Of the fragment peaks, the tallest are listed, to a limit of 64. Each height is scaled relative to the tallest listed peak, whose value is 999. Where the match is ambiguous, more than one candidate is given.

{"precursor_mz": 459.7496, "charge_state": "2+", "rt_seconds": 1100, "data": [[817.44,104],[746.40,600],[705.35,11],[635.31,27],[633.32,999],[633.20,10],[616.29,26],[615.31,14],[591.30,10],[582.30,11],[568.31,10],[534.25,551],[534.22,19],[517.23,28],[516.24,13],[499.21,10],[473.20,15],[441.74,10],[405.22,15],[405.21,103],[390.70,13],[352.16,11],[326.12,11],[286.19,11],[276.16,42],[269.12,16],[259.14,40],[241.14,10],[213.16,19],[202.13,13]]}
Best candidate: TAIVEETR (prob. 0.99)
Elemental formula: C38H67N11O15 | Calculated monoisotopic mass: 917.4818 Da | Share of listed intensity explained: 92% | Bonds covered: 6 of 7 | Protein match: DNA-directed RNA polymerase subunit beta' (rpoC, Q9AAU1) | Stretches of unproven order: T7-R8
Peak annotations:
ion	m/z
internal-IV	213.16
y2-NH3+	259.14
y2+	276.16
y3+	405.21
y4-H2O+	516.24
y4-NH3+	517.23
y4+	534.25
y5-H2O+	615.31
y5-NH3+	616.29
y5+	633.32
y6+	746.40
y7+	817.44

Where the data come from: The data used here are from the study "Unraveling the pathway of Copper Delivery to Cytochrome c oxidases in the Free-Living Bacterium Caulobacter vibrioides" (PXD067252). Sample origin: Caulobacter vibrioides NA1000. Sample details: strain: NA1000; material: whole cells. Proteins were cut into peptides with trypsin. Tandem mass spectra were obtained on timsTOF Pro.